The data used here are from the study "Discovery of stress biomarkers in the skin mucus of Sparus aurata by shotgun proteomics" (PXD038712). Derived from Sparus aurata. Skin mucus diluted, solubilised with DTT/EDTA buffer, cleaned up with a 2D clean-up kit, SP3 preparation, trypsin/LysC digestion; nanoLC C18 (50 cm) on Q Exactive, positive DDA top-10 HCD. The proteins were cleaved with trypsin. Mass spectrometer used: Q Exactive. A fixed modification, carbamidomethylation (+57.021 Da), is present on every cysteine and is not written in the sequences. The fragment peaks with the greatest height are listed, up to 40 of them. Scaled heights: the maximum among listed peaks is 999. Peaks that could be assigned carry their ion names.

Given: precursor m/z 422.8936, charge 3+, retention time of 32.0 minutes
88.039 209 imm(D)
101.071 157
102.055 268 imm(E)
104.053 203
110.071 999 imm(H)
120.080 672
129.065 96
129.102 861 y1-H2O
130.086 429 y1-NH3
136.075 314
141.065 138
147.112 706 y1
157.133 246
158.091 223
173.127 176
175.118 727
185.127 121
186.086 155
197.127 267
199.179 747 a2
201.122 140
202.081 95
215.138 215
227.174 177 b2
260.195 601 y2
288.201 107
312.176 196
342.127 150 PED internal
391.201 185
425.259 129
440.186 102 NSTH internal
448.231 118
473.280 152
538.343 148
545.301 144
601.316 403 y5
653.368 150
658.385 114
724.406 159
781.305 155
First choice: LLNSTHPEDLK, probability 90%
Modified residues: none; Calculated monoisotopic mass: 1265.6616 Da; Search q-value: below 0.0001; Observed mass: 1265.659 Da